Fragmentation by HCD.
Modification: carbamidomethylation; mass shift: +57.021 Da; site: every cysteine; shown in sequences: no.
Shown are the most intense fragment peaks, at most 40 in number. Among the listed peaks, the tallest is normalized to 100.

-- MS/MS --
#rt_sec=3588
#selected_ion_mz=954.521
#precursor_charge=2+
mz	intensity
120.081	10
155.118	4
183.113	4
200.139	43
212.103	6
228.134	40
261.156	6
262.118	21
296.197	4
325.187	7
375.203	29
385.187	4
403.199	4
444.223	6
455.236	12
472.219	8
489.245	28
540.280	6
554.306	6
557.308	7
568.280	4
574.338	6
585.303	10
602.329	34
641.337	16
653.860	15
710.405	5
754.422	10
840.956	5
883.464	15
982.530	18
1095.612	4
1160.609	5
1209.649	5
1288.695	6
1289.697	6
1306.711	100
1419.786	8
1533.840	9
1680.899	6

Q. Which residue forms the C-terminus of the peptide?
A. Lysine [K].

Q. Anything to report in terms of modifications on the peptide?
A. No, none.

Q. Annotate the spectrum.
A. imm(F) = 120.081; a2 = 200.139; int PN = 212.103; b2 = 228.134; y2 = 261.156; int FN = 262.118; int NLP = 325.187; b3 = 375.203; y4 = 455.236; b4-NH3 = 472.219; b4 = 489.245; y5 = 554.306; a5 = 574.338; b5-NH3 = 585.303; b5 = 602.329; y6 = 641.337; y12++ = 653.860; y13++ = 710.405; y7 = 754.422; y15++ = 840.956; y8 = 883.464; y9 = 982.530; y10 = 1095.612; y11 = 1209.649; y12-H2O = 1288.695; y12-H2O isotope = 1289.697; y12 = 1306.711; y13 = 1419.786; y14 = 1533.840; y15 = 1680.899

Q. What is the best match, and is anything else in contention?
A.
1. NIFNLPNIVELSVGHNK - firm, 99%

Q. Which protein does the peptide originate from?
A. Osteomodulin (OMD, Q99983), residues 275 to 291.

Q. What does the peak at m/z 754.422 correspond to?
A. The peak at m/z 754.422 comes from y7, that is, the last 7 residues (LSVGHNK), charge 1+.